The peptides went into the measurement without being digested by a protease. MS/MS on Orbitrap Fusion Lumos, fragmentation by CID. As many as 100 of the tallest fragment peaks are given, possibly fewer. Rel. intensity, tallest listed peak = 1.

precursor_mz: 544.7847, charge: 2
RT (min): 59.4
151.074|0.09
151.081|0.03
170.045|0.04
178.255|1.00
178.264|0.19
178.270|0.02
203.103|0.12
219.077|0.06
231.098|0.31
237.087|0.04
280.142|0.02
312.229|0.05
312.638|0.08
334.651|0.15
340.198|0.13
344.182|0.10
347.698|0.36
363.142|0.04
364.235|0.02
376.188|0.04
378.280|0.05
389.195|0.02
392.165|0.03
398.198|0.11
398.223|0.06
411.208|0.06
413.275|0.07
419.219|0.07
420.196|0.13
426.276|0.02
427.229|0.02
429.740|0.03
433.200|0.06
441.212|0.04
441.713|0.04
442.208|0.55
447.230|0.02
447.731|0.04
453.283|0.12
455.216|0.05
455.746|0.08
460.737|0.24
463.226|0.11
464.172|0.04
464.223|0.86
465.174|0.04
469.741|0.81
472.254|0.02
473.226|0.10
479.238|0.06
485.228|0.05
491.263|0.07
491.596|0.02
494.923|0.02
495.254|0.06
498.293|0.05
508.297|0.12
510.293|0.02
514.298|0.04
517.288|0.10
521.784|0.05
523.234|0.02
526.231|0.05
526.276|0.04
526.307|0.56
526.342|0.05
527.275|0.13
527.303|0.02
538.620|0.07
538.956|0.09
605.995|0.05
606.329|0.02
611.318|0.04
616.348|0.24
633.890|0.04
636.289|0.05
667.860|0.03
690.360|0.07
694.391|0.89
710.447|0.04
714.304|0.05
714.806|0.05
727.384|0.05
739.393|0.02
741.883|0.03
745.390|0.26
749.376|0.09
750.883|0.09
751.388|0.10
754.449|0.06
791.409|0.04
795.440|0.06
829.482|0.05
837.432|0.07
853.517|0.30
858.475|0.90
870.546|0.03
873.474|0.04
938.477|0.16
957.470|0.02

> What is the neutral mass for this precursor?
Evaluating 2 × (m/z − 1.00728) gives 1087.555 Da.

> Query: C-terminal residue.
L/I, leucine or isoleucine.

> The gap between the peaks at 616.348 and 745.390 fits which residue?
A difference of 129.042 is observed; it matches glutamate (E), residue mass 129.043.

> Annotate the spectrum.
| m/z | ion |
|---|---|
| 340.20 | y3 |
| 453.28 | y4 |
| 616.35 | y5 |
| 745.39 | y6 |
| 858.48 | y7 |
| 429.74 | y7²⁺ |
| 231.10 | b2 |
| 344.18 | b3 |
| 473.23 | b4 |
| 636.29 | b5 |
| 749.38 | b6 |
| 957.47 | b8 |
| 479.24 | b8²⁺ |
| 727.38 | y6-H2O |
| 455.22 | b4-H2O |
| 203.10 | a2 |

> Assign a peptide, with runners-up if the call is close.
{"TELEYIHAL": "99%"}